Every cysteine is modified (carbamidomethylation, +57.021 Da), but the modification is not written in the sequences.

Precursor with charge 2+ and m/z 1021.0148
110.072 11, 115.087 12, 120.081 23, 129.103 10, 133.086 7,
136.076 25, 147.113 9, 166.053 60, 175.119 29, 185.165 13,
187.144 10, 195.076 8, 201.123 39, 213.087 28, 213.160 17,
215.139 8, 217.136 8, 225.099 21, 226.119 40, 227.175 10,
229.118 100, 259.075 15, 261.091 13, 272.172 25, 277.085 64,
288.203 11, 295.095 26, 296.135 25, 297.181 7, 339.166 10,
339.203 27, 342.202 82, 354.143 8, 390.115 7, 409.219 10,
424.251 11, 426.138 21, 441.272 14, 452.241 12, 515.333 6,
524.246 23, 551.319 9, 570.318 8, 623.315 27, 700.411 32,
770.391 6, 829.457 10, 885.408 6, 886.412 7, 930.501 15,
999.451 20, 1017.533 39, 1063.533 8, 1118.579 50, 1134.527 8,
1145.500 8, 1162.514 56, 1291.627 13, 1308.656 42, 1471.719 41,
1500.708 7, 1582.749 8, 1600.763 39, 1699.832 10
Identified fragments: {"y1 +R": 175.119, "y2 +L": 288.203, "y4 +NI": 515.333, "y6 +GQ": 700.411, "y7 +E": 829.457, "y8 +T": 930.501, "y9 +S": 1017.533, "y10 +T": 1118.579, "y11 +W[+3.9949]": 1308.656, "y12 +Y": 1471.719, "y13 +E": 1600.763, "y14 +V": 1699.832, "b2 +DL": 229.118, "b3 +L": 342.202, "b4 +V": 441.272, "b5 +E": 570.318, "y11-NH3": 1291.627, "y13-H2O": 1582.749, "a2": 201.123, "internal LV-CO": 185.165, "internal LV": 213.160, "internal LL": 227.175, "internal YW[+3.9949]": 354.143, "imm(Y)": 136.076}
Possible sequences:
  DLLVEYW[+3.9949]TSTEGQNILR | fairly high
Calculated mass: 2040.0164 Da; Error: -0.7 ppm; Bond coverage: 13 of 16; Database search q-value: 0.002; Measured neutral mass: 2040.015 Da

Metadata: The study covers Spodoptera frugiperda and Trichoplusia ni. Experimental condition: strain: Sf21; material: cells; extract: tryptic peptides, high pH reversed-phase prefractionated; method: MaxQuant Andromeda peak list, HCD FTMS. enzyme=trypsin. These are deconvoluted peaks, so an ion of higher charge, the precursor included, can appear at its 1+ m/z.